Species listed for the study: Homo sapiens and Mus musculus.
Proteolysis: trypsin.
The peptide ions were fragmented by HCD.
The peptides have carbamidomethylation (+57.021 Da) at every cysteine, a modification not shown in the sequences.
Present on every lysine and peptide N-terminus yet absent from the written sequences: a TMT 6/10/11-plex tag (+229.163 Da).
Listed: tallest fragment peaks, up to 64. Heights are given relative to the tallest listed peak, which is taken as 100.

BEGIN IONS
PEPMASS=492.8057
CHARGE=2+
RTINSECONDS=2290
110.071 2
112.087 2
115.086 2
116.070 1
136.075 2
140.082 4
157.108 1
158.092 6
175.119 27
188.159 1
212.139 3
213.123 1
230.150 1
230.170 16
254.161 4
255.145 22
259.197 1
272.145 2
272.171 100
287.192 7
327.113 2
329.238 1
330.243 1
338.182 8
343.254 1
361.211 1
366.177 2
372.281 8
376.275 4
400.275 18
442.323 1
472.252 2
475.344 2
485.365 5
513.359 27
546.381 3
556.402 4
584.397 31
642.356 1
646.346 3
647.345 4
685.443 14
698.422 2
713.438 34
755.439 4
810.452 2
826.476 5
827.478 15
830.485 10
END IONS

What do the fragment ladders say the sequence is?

With a charge of 2+, the precursor at m/z 492.8057 amounts to 983.597 Da as a neutral molecule.

The y ions, taken from the C-terminus, build up from water plus a proton (19.018):
y1 175.119: +156.101 = R
y2 272.171: +97.052 = P
y4 472.252: +200.081 = a gap, perhaps A + E
y6 698.422: +226.170 = possibly L/I + L/I
From the end of the y ladder to the whole peptide (MH+): 286.18 = G with the terminal +229.16

From the N-terminus, the b series, with one proton (1.007) as its origin:
b1 287.192: +286.185 = G with the terminal +229.16
b2 400.275: +113.083 = L/I
b3 513.359: +113.084 = L/I
b4 584.397: +71.038 = A
b5 713.438: +129.041 = E
MH+ minus water minus the last b ion: 253.16 = a gap, perhaps P + R

The peptide that matches is GLLAEPR, with a calculated mass of 983.597 Da. These steps cannot tell L from I.

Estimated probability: 90%
Identified fragments: imm(R-NH3) 112.087, y1-H2O 157.108, y1-NH3 158.092, y1 175.119, intact tag 230.170, y2-H2O 254.161, y2-NH3 255.145, a1 259.197, y2 272.171, b1 287.192, a2 372.281, b2 400.275, y4 472.252, a3 485.365, b3 513.359, a4 556.402, b4 584.397, a5 685.443, y6 698.422, b5 713.438